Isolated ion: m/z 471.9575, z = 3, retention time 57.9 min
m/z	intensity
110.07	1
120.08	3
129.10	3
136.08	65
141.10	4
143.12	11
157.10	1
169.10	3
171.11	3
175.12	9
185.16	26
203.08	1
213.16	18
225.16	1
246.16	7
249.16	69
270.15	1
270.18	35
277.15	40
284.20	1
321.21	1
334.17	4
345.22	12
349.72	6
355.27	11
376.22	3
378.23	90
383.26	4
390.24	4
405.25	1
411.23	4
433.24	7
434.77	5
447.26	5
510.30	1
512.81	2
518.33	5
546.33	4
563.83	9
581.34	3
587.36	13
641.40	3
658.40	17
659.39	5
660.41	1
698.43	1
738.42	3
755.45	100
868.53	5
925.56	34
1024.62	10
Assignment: IYLVGLPAK(gg)VAR - secure
Modifications: a diglycine remnant of ubiquitin on K9 | Molecular formula: C66H112N18O16 | Calculated monoisotopic mass: 1412.8504 Da | Protein match: Protein mono-ADP-ribosyltransferase PARP14 (Parp14, Q2EMV9) | Residues: 968-979 | Protein's organism: Mus musculus
Ion assignments:
mz,ion
129.10,internal-VG-CO
136.08,immonium Y
141.10,internal-PA-CO
143.12,internal-GL-CO
157.10,internal-VG
169.10,internal-PA
171.11,internal-GL
175.12,y1
185.16,internal-LV-CO
213.16,internal-LV
246.16,y2
249.16,a2
270.18,internal-LVG
277.15,b2
345.22,y3
376.22,internal-YLV
378.23,y6²⁺
383.26,internal-LVGL
390.24,b3
411.23,internal-PAK(gg)
433.24,internal-YLVG
434.77,y7²⁺
510.30,internal-PAK(gg)V
512.81,y9²⁺
518.33,a5
546.33,b5
581.34,internal-PAK(gg)VA
587.36,y4
641.40,b6-H2O
658.40,y5
738.42,y6-NH3
755.45,y6
868.53,y7
925.56,y8
1024.62,y9

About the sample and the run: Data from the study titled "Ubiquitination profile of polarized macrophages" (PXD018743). This sample is of Mus musculus origin. The sample: material: macrophages; treatment: lipopolysaccharide; extract: K-ε-GG ubiquitin remnant peptide enrichment. Proteins were cut into peptides with trypsin. Instrument = Q Exactive; fragmentation = HCD.